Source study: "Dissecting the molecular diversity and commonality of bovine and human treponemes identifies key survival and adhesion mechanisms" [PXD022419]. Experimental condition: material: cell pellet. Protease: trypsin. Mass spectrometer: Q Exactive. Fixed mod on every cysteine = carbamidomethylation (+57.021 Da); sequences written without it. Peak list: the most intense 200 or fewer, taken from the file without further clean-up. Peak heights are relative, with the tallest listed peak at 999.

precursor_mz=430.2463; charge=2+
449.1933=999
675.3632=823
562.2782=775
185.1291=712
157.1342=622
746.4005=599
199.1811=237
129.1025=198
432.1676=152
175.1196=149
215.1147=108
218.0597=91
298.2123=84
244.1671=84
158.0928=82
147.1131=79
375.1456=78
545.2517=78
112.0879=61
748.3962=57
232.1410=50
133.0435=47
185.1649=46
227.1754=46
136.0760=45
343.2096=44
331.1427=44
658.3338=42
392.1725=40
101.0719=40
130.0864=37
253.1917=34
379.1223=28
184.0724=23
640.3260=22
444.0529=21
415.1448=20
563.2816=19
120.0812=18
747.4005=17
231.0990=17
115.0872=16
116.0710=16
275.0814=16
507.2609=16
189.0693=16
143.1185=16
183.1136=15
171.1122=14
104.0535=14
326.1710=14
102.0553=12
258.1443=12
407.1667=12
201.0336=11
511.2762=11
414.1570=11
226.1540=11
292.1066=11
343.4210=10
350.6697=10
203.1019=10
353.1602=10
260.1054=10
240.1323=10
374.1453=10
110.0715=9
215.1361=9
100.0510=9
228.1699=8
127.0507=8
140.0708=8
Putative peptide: IALIGCGR
Match confidence: 99%
Modifications: only the fixed ones | Calculated mass: 858.4746 Da | Matched intensity: 84% | Backbone bonds with an ion: 7 of 7 | Precursor neutral mass: 858.478 Da | Residues the ladder does not order: none
Peak labels: [(175.12, "y1"), (232.14, "y2"), (392.17, "y3"), (449.19, "y4"), (562.28, "y5"), (675.36, "y6"), (746.40, "y7"), (185.13, "b2"), (298.21, "b3"), (158.09, "y1-NH3"), (215.11, "y2-NH3"), (375.15, "y3-NH3"), (432.17, "y4-NH3"), (545.25, "y5-NH3"), (658.33, "y6-NH3"), (157.13, "a2"), (143.12, "internal IG-CO"), (171.11, "internal IG"), (199.18, "internal LI-CO"), (218.06, "internal GC"), (227.18, "internal LI"), (275.08, "internal GCG"), (331.14, "internal IGC"), (112.09, "imm(R-NH3)"), (133.04, "imm(C(cam))"), (563.28, "y5 isotope"), (747.40, "y7 isotope")]